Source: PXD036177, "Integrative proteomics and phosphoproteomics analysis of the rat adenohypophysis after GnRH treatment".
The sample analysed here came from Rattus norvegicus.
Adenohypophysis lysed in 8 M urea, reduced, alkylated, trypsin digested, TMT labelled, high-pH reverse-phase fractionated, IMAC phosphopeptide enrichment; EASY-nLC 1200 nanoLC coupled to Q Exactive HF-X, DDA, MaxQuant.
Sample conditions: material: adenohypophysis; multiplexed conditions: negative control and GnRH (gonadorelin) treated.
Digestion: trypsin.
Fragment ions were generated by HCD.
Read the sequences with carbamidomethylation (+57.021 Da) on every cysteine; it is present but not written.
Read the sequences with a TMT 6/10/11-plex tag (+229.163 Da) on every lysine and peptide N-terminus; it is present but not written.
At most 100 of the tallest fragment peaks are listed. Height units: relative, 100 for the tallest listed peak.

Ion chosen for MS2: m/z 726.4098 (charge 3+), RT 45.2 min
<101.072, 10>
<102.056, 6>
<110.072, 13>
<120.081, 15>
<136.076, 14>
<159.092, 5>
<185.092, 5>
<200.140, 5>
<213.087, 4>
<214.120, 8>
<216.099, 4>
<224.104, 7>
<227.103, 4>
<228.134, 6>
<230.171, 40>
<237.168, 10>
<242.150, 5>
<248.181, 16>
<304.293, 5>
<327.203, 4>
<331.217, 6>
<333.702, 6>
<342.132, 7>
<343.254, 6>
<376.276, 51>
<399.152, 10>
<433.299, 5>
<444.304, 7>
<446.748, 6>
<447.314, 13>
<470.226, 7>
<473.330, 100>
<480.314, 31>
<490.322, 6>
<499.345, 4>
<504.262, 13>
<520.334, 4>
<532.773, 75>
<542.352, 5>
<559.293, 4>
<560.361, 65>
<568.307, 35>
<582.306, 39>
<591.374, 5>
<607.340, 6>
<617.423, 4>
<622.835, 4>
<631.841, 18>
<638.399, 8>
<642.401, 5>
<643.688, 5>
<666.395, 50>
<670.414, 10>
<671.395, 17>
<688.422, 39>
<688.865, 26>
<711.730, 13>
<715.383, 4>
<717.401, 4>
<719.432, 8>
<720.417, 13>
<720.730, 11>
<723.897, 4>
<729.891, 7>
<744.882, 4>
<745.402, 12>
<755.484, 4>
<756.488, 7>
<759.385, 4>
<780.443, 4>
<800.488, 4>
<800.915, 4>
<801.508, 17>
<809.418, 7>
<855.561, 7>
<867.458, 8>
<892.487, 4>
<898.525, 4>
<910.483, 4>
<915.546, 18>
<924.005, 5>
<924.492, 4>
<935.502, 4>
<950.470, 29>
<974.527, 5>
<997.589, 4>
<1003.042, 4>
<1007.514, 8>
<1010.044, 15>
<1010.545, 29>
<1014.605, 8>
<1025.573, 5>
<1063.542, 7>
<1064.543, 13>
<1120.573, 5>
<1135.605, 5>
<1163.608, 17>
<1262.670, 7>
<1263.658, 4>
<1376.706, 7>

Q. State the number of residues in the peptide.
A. Residues: 15.

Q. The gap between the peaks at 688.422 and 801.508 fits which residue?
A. A difference of 113.086 is observed; it matches leucine or isoleucine (L/I), residue mass 113.084.

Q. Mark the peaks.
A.
| m/z | ion |
|---|---|
| 376.28 | y1 |
| 473.33 | y2 |
| 237.17 | y2²⁺ |
| 560.36 | y3 |
| 688.42 | y4 |
| 801.51 | y5 |
| 915.55 | y6 |
| 1014.61 | y7 |
| 343.25 | b1 |
| 480.31 | b2 |
| 666.40 | b3 |
| 333.70 | b3²⁺ |
| 892.49 | b5 |
| 446.75 | b5²⁺ |
| 1007.51 | b6 |
| 504.26 | b6²⁺ |
| 1064.54 | b7 |
| 532.77 | b7²⁺ |
| 1163.61 | b8 |
| 582.31 | b8²⁺ |
| 1262.67 | b9 |
| 631.84 | b9²⁺ |
| 1376.71 | b10 |
| 688.87 | b10²⁺ |
| 745.40 | b11²⁺ |
| 542.35 | y3-H2O |
| 670.41 | y4-H2O |
| 671.40 | y4-NH3 |
| 898.53 | y6-NH3 |
| 997.59 | y7-NH3 |
| 622.84 | b9-H2O²⁺ |
| 800.92 | b12-NH3²⁺ |
| 638.40 | a3 |
| 1135.61 | a8 |
| 720.73 | precursor-NH3³⁺ |
| 185.09 | int(SP) |
| 200.14 | int(NL-CO) |
| 214.12 | int(VN) |
| 216.10 | int(QS) |
| 227.10 | int(PE) |
| 228.13 | int(NL) |
| 242.15 | int(LQ) |
| 327.20 | int(VNL) |
| 342.13 | int(PED) |
| 399.15 | int(PEDG) |
| 101.07 | imm(Q) |
| 102.06 | imm(E) |
| 110.07 | imm(H) |
| 159.09 | imm(W) |
| 230.17 | intact tag |

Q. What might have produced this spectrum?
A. LHWPEDGVVNLQSPK
Probability: 99%